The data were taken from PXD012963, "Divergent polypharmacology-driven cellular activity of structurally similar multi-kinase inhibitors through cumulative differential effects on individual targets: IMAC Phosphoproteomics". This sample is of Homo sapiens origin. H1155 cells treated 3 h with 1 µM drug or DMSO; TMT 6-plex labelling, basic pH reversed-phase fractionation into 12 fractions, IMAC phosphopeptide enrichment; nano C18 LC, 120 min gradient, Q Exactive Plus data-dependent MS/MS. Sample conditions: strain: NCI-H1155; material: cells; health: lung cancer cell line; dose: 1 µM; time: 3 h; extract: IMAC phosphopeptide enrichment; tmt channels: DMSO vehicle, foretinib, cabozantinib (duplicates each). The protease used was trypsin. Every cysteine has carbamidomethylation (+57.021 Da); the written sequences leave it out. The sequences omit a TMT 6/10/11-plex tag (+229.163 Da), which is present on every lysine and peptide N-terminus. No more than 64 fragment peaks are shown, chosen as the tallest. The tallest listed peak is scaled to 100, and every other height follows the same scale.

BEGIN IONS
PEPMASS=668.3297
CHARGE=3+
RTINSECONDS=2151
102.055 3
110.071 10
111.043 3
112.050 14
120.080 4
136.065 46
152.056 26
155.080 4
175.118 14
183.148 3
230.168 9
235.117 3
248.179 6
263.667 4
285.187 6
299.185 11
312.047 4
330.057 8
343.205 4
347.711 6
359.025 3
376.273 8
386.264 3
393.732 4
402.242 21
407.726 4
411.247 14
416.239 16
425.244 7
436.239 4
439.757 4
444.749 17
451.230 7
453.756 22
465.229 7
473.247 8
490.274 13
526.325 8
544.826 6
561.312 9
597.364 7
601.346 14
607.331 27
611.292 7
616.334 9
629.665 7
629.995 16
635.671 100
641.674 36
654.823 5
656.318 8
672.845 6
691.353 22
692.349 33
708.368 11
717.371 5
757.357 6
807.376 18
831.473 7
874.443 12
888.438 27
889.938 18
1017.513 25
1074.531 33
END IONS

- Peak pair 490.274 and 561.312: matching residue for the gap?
  The distance between the peaks is 71.038, which fits the residue mass of alanine (A), 71.037.

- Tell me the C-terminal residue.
  Arginine (R).

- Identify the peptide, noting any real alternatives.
  RAS(+79.97)APHGPLDMAPFAR, probability 99%

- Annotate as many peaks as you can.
  110.07 is immonium H, 120.08 is immonium F, 155.08 is internal-GP, 175.12 is y(1)+, 230.17 is intact tag, 235.12 is internal-PH, 263.67 is b(3)-H3PO4++, 299.19 is b(4)-H3PO4++, 347.71 is b(5)-H3PO4++, 386.26 is b(1)+, 416.24 is b(6)-H3PO4++, 444.75 is b(7)-H3PO4++, 465.23 is b(6)++, 473.25 is y(4)-NH3+, 490.27 is y(4)+, 526.33 is b(3)-H3PO4+, 561.31 is y(5)+, 597.36 is b(4)-H3PO4+, 607.33 is b(10)-H3PO4++, 635.67 is precursor-H3PO4+++, 654.82 is y(12)++, 656.32 is b(10)++, 672.85 is b(11)-H3PO4++, 692.35 is y(6)+, 708.37 is b(12)-H3PO4++, 757.36 is b(12)++, 807.38 is y(7)+, 831.47 is b(6)-H3PO4+, 1017.51 is y(9)+, 1074.53 is y(10)+

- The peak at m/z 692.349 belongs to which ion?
  The annotation at m/z 692.349 is y(6)+, which stands for the last 6 residues (MAPFAR), charge 1+.